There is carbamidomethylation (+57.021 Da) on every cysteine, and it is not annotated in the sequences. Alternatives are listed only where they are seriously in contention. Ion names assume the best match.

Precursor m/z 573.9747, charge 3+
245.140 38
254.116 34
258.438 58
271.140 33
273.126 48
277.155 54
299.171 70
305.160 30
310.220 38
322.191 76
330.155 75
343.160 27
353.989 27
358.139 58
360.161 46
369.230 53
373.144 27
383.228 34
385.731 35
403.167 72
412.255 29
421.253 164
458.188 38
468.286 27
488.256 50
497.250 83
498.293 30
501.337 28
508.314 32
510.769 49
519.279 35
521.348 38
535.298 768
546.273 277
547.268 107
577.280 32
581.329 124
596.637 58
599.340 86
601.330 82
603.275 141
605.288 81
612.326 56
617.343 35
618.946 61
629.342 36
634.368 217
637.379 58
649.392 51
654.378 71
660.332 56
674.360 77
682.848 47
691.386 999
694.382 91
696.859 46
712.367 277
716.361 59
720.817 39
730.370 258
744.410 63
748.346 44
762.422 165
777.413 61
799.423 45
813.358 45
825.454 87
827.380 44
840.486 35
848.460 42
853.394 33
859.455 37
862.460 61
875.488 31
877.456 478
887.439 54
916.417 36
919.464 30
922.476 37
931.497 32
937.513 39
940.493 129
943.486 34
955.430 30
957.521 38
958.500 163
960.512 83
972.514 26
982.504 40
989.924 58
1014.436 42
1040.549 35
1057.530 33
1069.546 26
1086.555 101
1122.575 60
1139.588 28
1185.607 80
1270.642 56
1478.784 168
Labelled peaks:
mz,ion
322.191,y(2)
421.253,y(3)
535.298,y(4)
634.368,y(5)
691.386,y(6)
762.422,y(7)
877.456,y(8)
682.848,y(12)^2
599.340,b(5)
730.370,b(6)
958.500,b(8)
1086.555,b(10)
1185.607,b(11)
305.160,y(2)-NH3
617.343,y(5)-NH3
674.360,y(6)-NH3
859.455,y(8)-H2O
972.514,y(9)-H2O
581.329,b(5)-H2O
712.367,b(6)-H2O
825.454,b(7)-H2O
940.493,b(8)-H2O
271.140,int GVN
343.160,int DAGV
360.161,int DMI
488.256,int IKDM
Potential peptides:
  EIIKDMIDAGVNVFR | almost certain
Molecular formula: C76H126N20O23S
Calculated monoisotopic mass: 1718.9025 Da
Precursor mass error: -0.2 ppm
Matched intensity: 54%
Backbone bonds with an ion: 10 of 14
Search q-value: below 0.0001
Taxon: Flavobacterium johnsoniae
Observed mass: 1718.902 Da
Stretches of unproven order: E1-I3, K4-D5, F14-R15

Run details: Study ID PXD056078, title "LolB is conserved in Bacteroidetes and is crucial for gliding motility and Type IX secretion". Sampled organism(s): Flavobacterium johnsoniae. enzyme=trypsin. Which instrument? timsTOF Pro.